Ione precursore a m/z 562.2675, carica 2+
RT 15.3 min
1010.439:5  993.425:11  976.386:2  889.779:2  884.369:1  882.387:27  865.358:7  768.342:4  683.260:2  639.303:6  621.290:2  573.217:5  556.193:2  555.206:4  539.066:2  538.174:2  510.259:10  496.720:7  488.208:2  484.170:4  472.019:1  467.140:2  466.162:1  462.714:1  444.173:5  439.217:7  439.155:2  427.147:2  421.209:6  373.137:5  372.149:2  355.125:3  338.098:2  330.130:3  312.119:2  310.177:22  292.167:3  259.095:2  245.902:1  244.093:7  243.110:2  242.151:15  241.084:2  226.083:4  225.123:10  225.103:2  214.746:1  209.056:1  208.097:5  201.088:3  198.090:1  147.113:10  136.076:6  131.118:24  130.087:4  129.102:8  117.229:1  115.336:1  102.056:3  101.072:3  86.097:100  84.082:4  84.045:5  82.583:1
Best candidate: IQNEEAEYK
Assignment confidence: high
Competing matches: none found
Chemical formula: C48H74N12O19
Theoretical neutral mass: 1122.5193 Da
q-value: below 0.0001
Protein: 40S ribosomal protein S4 (FUG_LOCUS55317, A0A4E9D9E9)
Protein's organism: Gibberella zeae
Precursor neutral mass: 1122.520 Da
Order taken from the database: none
Identified fragments:
- imm(E-H2O), 84.05
- imm(K-NH3), 84.08
- imm(L/I), 86.10
- imm(Q), 101.07
- imm(E), 102.06
- y1-H2O, 129.10
- y1-NH3, 130.09
- imm(Y), 136.08
- y1, 147.11
- int(EA), 201.09
- b2-NH3, 225.12
- int(NE-H2O), 226.08
- int(EE-H2O), 241.08
- b2, 242.15
- int(QN), 243.11
- int(NE), 244.09
- int(EE), 259.10
- y2-H2O, 292.17
- y2, 310.18
- int(EEA-H2O), 312.12
- int(EEA), 330.13
- int(NEE-H2O), 355.13
- int(QNE), 372.15
- int(NEE), 373.14
- y3-H2O, 421.21
- y3, 439.22
- int(NEEA), 444.17
- y8-H2O^2, 496.72
- y4, 510.26
- y5-H2O, 621.29
- y5, 639.30
- y6, 768.34
- y7-NH3, 865.36
- y7, 882.39
- y8-NH3, 993.43
- y8, 1010.44

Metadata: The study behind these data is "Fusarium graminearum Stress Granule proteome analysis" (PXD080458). Origin (species): Fusarium graminearum. The digestion used trypsin. Measured on Q Exactive.